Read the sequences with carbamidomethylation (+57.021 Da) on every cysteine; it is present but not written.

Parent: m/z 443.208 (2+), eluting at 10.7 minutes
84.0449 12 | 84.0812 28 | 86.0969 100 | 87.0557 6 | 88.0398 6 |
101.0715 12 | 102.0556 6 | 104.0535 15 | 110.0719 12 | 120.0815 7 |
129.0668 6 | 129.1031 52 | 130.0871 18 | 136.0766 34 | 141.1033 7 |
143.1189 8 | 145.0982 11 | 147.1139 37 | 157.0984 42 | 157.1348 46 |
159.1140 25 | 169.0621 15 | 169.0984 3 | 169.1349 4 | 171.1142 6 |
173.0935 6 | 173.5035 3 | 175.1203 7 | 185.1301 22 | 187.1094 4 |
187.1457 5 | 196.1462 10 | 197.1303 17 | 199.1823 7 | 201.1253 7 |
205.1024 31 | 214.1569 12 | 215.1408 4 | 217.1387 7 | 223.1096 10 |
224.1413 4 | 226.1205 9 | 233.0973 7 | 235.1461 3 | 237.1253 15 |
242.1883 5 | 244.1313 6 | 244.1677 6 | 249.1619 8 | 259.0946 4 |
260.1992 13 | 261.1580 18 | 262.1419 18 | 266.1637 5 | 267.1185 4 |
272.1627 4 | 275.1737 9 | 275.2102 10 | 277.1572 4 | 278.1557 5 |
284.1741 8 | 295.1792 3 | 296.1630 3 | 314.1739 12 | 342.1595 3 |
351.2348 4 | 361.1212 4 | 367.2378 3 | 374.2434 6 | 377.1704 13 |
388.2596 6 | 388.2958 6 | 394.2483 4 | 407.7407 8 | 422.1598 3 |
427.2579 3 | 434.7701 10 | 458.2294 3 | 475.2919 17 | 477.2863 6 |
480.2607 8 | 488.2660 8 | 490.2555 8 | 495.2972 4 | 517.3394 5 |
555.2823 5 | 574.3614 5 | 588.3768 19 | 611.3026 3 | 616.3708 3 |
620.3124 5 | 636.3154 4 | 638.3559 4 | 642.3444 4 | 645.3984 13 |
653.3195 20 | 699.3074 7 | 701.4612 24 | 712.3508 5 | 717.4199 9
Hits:
1. TMYLDDK (99%)
Modifications: none | Molecular formula: C38H60N8O14S | Monoisotopic mass: 884.3950 Da | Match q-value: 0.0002 | Organism: Saccharomyces cerevisiae
What each peak is: immonium K-NH3 at 84.0812 | immonium L/I at 86.0969 | immonium D at 88.0398 | immonium M at 104.0535 | y1-H2O at 129.1031 | y1-NH3 at 130.0871 | immonium Y at 136.0766 | y1 at 147.1139 | a2 at 205.1024 | b2 at 233.0973 | y2-H2O at 244.1313 | y2 at 262.1419 | y3 at 377.1704 | y4 at 490.2555 | y5 at 653.3195
Probably mixed in: ALIAEIKK/2 at m/z 443.30, with b2 at 185.1301 | y2 at 275.2102 | y3 at 388.2958 | y4 at 517.3394 | y5 at 588.3768 | y6 at 701.4612

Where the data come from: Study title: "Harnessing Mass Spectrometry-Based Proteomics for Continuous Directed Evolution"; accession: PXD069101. The sample was taken from Saccharomyces cerevisiae. The protease used was trypsin. Ion dissociation was performed by HCD.